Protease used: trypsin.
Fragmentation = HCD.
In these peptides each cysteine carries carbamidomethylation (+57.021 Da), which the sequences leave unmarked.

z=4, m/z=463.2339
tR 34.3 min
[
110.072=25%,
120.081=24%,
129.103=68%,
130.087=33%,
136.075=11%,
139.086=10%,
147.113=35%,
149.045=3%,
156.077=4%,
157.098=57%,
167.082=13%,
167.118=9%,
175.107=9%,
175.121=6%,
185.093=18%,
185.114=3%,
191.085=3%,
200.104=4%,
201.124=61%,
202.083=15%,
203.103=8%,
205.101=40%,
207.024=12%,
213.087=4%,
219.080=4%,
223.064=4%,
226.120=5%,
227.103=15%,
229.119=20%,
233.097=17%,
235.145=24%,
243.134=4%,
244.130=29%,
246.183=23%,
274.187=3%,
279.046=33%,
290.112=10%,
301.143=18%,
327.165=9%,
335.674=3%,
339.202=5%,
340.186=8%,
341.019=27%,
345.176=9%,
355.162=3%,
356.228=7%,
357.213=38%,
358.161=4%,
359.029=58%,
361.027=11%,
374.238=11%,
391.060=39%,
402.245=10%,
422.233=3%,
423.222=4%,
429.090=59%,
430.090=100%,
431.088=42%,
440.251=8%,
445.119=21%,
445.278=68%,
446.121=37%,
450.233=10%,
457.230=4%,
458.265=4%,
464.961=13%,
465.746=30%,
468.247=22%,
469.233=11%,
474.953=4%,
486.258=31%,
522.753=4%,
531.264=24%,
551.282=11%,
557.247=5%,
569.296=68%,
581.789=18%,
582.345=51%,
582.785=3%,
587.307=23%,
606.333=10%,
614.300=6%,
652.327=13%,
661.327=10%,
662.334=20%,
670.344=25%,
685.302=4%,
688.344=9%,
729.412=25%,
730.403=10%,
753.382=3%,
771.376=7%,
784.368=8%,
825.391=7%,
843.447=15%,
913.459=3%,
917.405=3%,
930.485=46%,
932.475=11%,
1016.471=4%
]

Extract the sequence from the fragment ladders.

The precursor at m/z 463.2339, charge 4+, has a neutral mass of 1848.906 Da.

Series: y; read from: C-terminus; start: water plus a proton (19.018):
y1 147.113: +128.095 = K
y2 246.183: +99.070 = V
y3 374.238: +128.055 = Q
y4 445.278: +71.040 = A
y5 582.345: +137.067 = H
y6 729.412: +147.067 = F
y7 843.447: +114.035 = N
y8 930.485: +87.038 = S
Delta (MH+ - last y): 919.43 = a gap (residues unknown)

b ions: N-terminus first, starting mass one proton (1.007):
b2 244.130: +243.123 = a gap, perhaps D + K, or R + S
b3 357.213: +113.083 = L/I
b4 486.258: +129.045 = E
b5 587.307: +101.049 = T
b6 688.344: +101.037 = T

From b 688.344, y 930.485 and the neutral mass: 232.09 = a gap, perhaps M + T

Reading, N- to C-terminus: (243.123 Da)LETT(232.09 Da)SNFHAQVK (unresolved stretches are given as masses). L stands for leucine or isoleucine, which have the same mass.

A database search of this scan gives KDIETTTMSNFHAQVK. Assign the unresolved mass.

Gap 243.123 -> KD (243.122)
Gap 232.09 -> TM (232.088)
Peptide mass: 1848.904 Da (calculated).

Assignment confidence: firm
Ion assignments: 110.072 = imm(H); 120.081 = imm(F); 129.103 = y1-H2O; 130.087 = y1-NH3; 147.113 = y1; 175.107 = int TT-CO; 185.093 = int TT-H2O; 191.085 = int MS-CO; 200.104 = int AQ; 201.124 = int DI-CO; 202.083 = int SN; 203.103 = int TT; 205.101 = int TM-CO; 219.080 = int MS; 226.120 = b2-H2O; 227.103 = b2-NH3; 229.119 = int DI; 233.097 = int TM; 243.134 = int IE; 244.130 = b2; 246.183 = y2; 335.674 = b6-H2O²⁺; 339.202 = b3-H2O; 340.186 = b3-NH3; 356.228 = y3-H2O; 357.213 = b3; 358.161 = int DIE; 374.238 = y3; 422.233 = y7²⁺; 445.278 = y4; 457.230 = y8-NH3²⁺; 458.265 = a4; 465.746 = y8²⁺; 468.247 = b4-H2O; 469.233 = b4-NH3; 486.258 = b4; 522.753 = y9-NH3²⁺; 531.264 = y9²⁺; 569.296 = b5-H2O; 581.789 = y10²⁺; 582.345 = y5; 587.307 = b5; 670.344 = b6-H2O; 688.344 = b6; 729.412 = y6; 843.447 = y7; 913.459 = y8-NH3; 930.485 = y8